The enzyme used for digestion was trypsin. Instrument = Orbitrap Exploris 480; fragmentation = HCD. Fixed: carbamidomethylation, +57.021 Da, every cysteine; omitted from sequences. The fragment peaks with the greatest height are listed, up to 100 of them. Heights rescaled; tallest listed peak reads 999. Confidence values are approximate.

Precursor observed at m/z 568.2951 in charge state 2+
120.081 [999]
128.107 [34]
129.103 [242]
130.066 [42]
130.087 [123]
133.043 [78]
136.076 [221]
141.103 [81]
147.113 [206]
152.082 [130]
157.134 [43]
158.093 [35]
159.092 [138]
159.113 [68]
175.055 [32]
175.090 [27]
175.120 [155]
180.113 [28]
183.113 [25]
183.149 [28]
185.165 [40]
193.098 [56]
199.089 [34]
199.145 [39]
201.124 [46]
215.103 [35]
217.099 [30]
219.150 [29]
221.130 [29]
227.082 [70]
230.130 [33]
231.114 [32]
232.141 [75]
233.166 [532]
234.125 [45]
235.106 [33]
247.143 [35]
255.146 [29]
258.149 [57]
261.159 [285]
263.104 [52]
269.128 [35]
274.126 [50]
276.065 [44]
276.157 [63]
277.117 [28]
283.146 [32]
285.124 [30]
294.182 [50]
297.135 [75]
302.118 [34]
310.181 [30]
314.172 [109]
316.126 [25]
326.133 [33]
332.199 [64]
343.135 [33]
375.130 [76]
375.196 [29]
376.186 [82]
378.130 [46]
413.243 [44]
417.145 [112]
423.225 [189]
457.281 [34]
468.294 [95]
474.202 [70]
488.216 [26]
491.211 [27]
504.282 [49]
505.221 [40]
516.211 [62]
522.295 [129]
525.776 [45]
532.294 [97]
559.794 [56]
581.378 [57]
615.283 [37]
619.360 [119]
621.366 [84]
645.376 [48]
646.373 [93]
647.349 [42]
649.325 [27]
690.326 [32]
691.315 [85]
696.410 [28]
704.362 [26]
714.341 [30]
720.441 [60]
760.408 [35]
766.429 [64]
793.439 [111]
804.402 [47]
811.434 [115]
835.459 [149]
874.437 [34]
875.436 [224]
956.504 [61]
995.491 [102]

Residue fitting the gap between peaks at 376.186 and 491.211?
The gap comes to 115.025. The residue that fits is aspartate (D), residue mass 115.027.

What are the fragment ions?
[(175.120, "y1 +R"), (532.294, "y4 +PM[Oxidation]I"), (645.376, "y5 +I"), (760.408, "y6 +D"), (875.436, "y7 +D"), (261.159, "b2 +LF"), (376.186, "b3 +D"), (491.211, "b4 +D"), (158.093, "y1-17"), (468.294, "y4-64"), (581.378, "y5-64"), (696.410, "y6-64"), (811.434, "y7-64"), (233.166, "a2"), (378.130, "FDD internal"), (120.081, "imm(F)")]

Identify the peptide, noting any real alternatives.
LFDDIPM[Oxidation]IR
How sure: secure, 98%

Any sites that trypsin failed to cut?
Missed cleavages: none.

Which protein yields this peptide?
Peroxisomal membrane protein 11C (101737343, A0A8R1WGF7), residues 57 to 65.

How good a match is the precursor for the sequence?
The mass error is +1.2 ppm, as the calculated m/z is 568.2944.